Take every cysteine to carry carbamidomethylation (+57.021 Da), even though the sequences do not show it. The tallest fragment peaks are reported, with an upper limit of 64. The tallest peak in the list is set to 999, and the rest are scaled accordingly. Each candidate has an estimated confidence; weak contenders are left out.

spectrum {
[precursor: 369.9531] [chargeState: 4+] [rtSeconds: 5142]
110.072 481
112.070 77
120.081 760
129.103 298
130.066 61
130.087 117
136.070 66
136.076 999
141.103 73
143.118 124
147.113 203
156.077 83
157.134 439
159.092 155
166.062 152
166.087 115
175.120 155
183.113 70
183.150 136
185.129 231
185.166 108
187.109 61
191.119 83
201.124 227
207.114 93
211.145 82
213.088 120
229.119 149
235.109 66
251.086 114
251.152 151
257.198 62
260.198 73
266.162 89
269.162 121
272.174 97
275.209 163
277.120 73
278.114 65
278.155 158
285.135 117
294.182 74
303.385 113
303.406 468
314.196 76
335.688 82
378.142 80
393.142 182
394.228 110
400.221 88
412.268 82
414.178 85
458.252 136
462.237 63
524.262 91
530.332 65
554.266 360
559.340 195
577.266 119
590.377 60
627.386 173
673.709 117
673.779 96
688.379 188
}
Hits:
1. LAYNDLVEFHKK | 0.99
PTMs: none | Chemical formula: C69H105N17O19 | Precursor error: +4.1 ppm | Share of listed intensity explained: 56% | Cleavages seen: 9 of 11 | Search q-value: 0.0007
Ions assigned: 110.072 Imm-H | 120.081 Imm-F | 129.103 y1-18 | 130.087 y1-17 | 136.076 Imm-Y | 147.113 y1 | 157.134 a2 | 185.129 b2 | 201.124 internal DL-28 | 207.114 internal AY-28 | 229.119 internal DL | 235.109 internal AY | 257.198 y2-18 | 266.162 internal HK | 275.209 y2 | 277.120 internal EF | 278.114 internal YN | 285.135 internal FH | 335.688 y5-18^2+ | 393.142 internal YND | 394.228 y6^2+ | 412.268 y3 | 414.178 internal EFH | 462.237 b4 | 559.340 y4 | 577.266 b5 | 688.379 y5

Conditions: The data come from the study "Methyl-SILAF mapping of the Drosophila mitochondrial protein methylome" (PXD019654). Sample species: Drosophila melanogaster. The study maps mitochondrial protein methylation in Drosophila larvae using stable isotope labelling of amino acids in flies (methyl-SILAF) on holidic food. These runs appear to test whether folate species contribute methyl groups to proteins: larvae were fed heavy-labelled serine and total lysates were compared with a background run. enzyme=trypsin. The method of fragmentation was HCD.